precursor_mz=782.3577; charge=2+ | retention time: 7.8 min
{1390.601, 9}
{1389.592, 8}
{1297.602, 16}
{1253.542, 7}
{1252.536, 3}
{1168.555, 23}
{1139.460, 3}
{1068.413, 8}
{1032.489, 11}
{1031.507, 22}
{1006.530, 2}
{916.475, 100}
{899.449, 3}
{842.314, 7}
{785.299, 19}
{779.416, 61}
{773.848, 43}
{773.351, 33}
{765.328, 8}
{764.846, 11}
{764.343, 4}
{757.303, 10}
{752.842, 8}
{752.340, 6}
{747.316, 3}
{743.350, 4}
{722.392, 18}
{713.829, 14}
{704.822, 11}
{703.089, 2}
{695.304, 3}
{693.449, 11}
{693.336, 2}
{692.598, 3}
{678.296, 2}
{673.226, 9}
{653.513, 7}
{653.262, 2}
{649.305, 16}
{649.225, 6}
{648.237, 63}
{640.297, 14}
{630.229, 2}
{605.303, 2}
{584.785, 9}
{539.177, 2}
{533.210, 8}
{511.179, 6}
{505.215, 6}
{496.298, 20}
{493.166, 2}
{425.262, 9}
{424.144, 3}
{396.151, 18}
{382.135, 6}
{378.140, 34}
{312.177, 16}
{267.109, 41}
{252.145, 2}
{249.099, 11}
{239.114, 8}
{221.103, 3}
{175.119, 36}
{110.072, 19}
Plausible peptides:
  HEEHDHGPEALHR	near certain
PTMs: none; Formula: C65H94N24O22; Theoretical neutral mass: 1562.6975 Da; Species: Homo sapiens
Fragment assignments: y(8) at 916.48, b(5) at 648.24, y(7) at 779.42, p-NH3++ at 773.85, b(2) at 267.11, y(1) at 175.12, b(3)-H2O at 378.14, p-H2O++ at 773.35, y(10) at 1168.56, y(9) at 1031.51, y(4) at 496.30, b(6) at 785.30, imm(H) at 110.07, b(3) at 396.15, y(6) at 722.39, y(2) at 312.18, y(11) at 1297.60, y(11)++ at 649.31, y(11)-H2O++ at 640.30, y(12)++ at 713.83, b(2)-H2O at 249.10, y(12)-H2O++ at 704.82, a(6) at 757.30, y(3) at 425.26, y(10)++ at 584.79, b(12) iso1 at 1390.60, b(4) at 533.21, b(9) at 1068.41, b(12) at 1389.59, a(2) at 239.11, b(7) at 842.31, internal EHD at 382.14, a(4) at 505.22, internal EEHD at 511.18, b(12)++ at 695.30, y(8)-NH3 at 899.45, b(11) at 1252.54, b(5)-H2O at 630.23

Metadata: Biological source: Homo sapiens. Method used for fragmentation: HCD.